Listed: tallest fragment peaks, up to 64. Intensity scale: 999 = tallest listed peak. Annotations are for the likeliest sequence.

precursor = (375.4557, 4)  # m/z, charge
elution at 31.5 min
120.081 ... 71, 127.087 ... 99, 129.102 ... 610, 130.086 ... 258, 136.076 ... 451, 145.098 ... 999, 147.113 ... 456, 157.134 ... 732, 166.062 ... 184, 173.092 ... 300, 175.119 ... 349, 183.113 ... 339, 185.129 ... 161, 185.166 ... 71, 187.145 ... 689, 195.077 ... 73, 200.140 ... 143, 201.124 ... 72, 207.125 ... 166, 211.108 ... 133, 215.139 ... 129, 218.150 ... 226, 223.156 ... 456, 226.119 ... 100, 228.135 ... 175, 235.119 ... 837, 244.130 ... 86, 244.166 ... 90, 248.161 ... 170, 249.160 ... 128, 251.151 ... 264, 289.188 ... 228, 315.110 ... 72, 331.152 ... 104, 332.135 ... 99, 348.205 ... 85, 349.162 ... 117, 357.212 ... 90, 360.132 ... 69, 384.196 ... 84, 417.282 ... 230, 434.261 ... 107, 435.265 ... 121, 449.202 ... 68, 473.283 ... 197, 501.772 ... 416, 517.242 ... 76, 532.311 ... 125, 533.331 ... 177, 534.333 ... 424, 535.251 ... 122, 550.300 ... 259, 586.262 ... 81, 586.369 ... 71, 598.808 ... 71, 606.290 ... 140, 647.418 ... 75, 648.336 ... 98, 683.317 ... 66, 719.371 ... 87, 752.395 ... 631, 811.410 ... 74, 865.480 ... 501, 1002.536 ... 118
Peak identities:
y1 +K 147.113
y2 +A 218.150
y3 +A 289.188
y3²⁺ 145.098
y4 +K 417.282
y5 +D 532.311
y7 +GY 752.395
y8 +I 865.480
y9 +H 1002.536
y9²⁺ 501.772
y10²⁺ +P 550.300
b2 +TA 173.092
y1-H2O 129.102
y1-NH3 130.086
y2-H2O 200.140
y2-NH3 201.124
y11-NH3²⁺ 598.808
internal PHI 348.205
internal NPH 349.162
internal IGYD 449.202
internal PHIGYD 683.317
Imm-Y 136.076
Rank 1: TALNPHIGYDKAAK, 99%
Formula: C67H107N19O20
Precursor mass error: -0.2 ppm
Intensity explained: 45%
From protein: Fumarate hydratase, mitochondrial (FH, P07954)
Location: 457-470

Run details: Sample origin: Homo sapiens. The sample: clinical group: histologically normal; time: fetal; material: liver; extract: basic reversed-phase peptide fractionation; method: basic reversed-phase fractionation, LTQ Orbitrap Elite; fraction: 16. MS2 fragmentation method: HCD.